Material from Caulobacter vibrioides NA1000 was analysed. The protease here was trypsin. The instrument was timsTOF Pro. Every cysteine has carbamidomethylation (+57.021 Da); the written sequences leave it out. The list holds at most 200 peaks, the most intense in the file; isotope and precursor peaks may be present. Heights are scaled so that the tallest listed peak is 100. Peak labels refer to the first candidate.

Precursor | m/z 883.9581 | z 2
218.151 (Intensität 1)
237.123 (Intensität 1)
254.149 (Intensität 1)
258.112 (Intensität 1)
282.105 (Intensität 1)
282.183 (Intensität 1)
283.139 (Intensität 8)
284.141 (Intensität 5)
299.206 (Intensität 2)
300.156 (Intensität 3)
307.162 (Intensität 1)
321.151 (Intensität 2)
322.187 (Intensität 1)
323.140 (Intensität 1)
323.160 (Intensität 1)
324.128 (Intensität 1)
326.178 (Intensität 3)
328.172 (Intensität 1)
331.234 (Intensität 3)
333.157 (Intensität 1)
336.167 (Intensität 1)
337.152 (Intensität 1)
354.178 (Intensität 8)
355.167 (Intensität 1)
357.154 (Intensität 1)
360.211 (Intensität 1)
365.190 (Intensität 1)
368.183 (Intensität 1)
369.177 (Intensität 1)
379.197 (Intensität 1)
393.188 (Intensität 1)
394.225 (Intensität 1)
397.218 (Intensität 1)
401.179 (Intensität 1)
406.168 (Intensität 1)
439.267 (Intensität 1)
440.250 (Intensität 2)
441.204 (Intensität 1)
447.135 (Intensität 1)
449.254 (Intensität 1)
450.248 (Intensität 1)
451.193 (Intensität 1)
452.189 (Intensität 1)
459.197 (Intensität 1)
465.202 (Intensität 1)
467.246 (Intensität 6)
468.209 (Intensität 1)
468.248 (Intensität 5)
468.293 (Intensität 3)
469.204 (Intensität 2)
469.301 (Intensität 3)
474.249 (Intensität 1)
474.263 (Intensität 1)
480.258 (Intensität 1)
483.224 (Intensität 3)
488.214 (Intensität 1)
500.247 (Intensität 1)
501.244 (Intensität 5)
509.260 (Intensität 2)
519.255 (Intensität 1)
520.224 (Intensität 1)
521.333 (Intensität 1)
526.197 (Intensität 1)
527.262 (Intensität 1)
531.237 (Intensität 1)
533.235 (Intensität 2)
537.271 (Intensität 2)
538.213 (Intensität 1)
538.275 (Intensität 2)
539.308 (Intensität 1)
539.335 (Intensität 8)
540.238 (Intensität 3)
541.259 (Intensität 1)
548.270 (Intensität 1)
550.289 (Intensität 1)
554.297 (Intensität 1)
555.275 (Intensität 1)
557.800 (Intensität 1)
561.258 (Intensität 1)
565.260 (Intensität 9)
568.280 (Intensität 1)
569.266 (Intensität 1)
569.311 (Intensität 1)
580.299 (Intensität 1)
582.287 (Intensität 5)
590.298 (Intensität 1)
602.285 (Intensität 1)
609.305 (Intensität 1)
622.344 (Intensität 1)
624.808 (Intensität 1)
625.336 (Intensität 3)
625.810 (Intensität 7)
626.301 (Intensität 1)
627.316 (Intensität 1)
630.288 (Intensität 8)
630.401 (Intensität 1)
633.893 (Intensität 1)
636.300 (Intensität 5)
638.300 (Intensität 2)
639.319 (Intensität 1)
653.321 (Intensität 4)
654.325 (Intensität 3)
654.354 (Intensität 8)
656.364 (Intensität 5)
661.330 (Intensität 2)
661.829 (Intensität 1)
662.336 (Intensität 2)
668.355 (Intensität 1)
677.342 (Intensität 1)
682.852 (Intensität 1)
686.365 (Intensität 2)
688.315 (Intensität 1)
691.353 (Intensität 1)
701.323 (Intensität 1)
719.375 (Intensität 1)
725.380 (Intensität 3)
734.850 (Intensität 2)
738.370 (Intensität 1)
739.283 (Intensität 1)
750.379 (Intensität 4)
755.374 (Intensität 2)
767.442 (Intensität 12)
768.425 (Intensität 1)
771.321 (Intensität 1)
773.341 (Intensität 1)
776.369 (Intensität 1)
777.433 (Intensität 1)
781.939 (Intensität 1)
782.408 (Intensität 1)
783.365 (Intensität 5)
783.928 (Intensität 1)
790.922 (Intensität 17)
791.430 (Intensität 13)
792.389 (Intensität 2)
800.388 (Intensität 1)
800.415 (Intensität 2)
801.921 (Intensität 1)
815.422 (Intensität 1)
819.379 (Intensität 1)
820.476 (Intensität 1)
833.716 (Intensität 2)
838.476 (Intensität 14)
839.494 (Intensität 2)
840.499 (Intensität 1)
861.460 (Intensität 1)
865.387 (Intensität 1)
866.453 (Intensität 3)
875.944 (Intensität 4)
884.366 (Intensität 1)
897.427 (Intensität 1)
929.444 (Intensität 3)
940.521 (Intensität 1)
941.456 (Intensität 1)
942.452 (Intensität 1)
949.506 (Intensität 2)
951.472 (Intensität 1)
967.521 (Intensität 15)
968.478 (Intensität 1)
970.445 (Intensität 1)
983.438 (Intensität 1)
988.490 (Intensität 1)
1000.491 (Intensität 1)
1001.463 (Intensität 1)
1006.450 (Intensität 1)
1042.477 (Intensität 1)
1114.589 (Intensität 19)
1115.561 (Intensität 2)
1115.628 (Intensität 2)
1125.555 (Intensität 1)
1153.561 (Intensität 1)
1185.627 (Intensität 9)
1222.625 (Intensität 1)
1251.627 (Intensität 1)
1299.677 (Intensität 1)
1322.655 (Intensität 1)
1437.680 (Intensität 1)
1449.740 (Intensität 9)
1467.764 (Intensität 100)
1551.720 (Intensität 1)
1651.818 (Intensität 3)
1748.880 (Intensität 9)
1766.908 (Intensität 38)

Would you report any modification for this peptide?
No, none.

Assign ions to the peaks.
218.151 (y(2)), 282.183 (internal-LPA), 283.139 (internal-PAN), 300.156 (b(3)), 322.187 (internal-AHI), 324.128 (internal-DAH), 331.234 (y(3)), 333.157 (internal-NAF), 354.178 (internal-PANA), 379.197 (b(4)-H2O), 468.293 (y(4)), 501.244 (internal-PANAF), 539.335 (y(5)), 554.297 (a(6)), 557.800 (y(10)++), 565.260 (b(6)-NH3), 582.287 (b(6)), 630.288 (internal-PANAFE), 636.300 (b(7)-NH3), 653.321 (b(7)), 654.325 (b(7) isotope), 654.354 (y(6)), 677.342 (y(13)-NH3++), 725.380 (y(14)-H2O++), 767.442 (y(7)), 782.408 (y(15)-NH3++), 783.365 (b(8)-NH3), 790.922 (y(15)++), 791.430 (y(15)++ isotope), 800.388 (b(8)), 820.476 (y(8)-H2O), 838.476 (y(8)), 929.444 (b(9)), 949.506 (y(9)-H2O), 967.521 (y(9)), 983.438 (b(10)-NH3), 1000.491 (b(10)), 1114.589 (y(10)), 1185.627 (y(11)), 1299.677 (y(12)), 1449.740 (y(14)-H2O), 1467.764 (y(14)), 1766.908 (prec)

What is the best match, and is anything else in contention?
GELPANAFEALDAHIAK
Estimated probability: 0.99
Next best: none found

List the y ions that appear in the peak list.
y2, y3, y4, y5, y6, y7, y8, y9, y10, y11, y12, y14 and y15.

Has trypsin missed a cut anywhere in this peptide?
No site was missed.

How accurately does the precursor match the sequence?
Calc. m/z 883.9572, error +1.0 ppm.